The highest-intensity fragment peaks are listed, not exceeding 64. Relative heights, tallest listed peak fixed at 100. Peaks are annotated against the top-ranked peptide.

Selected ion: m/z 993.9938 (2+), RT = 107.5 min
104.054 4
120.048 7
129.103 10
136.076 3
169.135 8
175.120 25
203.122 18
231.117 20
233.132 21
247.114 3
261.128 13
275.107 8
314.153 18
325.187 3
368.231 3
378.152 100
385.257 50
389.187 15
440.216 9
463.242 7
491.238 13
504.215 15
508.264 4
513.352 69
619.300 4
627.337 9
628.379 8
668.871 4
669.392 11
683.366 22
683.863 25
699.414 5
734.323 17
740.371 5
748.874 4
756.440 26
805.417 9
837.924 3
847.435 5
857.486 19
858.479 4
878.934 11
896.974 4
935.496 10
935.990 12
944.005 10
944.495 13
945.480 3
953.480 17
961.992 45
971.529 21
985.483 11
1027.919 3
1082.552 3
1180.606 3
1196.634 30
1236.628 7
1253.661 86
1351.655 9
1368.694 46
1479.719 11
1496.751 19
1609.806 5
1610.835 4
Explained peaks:
b3: 378.152
y12: 1253.661
y4: 513.352
y3: 385.257
y13: 1368.694
prec-CH4SO 2+: 961.992
y11: 1196.634
y7: 756.440
y1: 175.120
y9: 971.529
int M[+15.9949]I-CO: 233.132
b2: 231.117
y14: 1496.751
y8: 857.486
a2: 203.122
b3-CH4SO: 314.153
b6: 734.323
int M[+15.9949]IQD: 504.215
int M[+15.9949]IQ: 389.187
b4: 491.238
int M[+15.9949]I: 261.128
y14-NH3: 1479.719
prec-NH3 2+: 985.483
y16 2+: 878.934
y12 2+: 627.337
y15 2+: 805.417
y13-NH3: 1351.655
y5: 628.379
y12-NH3: 1236.628
a4: 463.242
y6: 699.414
y14-NH3 2+: 740.371
b5: 619.300
y14 2+: 748.874
imm M: 104.054
y3-NH3: 368.231
y10-NH3: 1082.552
int VM[+15.9949]: 247.114
Putative peptide: MVM[+15.9949]IQDGPQNTGADKPLR (0.99)
Elemental formula: C82H139N25O28S2 | Precursor error: +3.4 ppm | Explained intensity: 79% | Bonds covered: 14 of 17

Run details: Origin (species): Homo sapiens. Experimental condition: material: cell line; strain: PEO1. The digest was prepared with trypsin. The fragmentation method was HCD.